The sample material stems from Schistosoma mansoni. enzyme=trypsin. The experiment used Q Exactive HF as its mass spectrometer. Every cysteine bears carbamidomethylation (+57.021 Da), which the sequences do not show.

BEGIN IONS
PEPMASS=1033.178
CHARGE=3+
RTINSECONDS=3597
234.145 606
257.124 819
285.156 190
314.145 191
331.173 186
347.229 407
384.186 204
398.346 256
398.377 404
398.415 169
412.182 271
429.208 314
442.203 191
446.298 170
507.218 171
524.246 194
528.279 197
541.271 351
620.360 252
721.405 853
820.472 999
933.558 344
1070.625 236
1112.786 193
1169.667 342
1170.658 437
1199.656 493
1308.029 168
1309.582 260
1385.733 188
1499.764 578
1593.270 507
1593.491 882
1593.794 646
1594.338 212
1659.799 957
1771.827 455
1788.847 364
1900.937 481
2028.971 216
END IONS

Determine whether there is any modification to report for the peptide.
None.

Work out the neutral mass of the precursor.
Taking the proton mass 1.00728 off the m/z and then multiplying by 3 gives 3096.512 Da.

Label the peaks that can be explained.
{"y2": 234.145, "b3": 257.124, "GQV internal": 285.156, "b4": 314.145, "y3": 347.229, "VQSN internal": 429.208, "b5": 442.203, "y4": 446.298, "b6-NH3": 524.246, "b6": 541.271, "y6": 620.360, "y7": 721.405, "y8": 820.472, "y9": 933.558, "y10": 1070.625, "y11": 1199.656, "y13": 1385.733, "y14": 1499.764, "y15": 1659.799, "y17": 1900.937}

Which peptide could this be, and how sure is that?
NAAGQVQSNVVELQCNADEHIVTSSVLSK
Estimated confidence: very strong
Other possibilities: -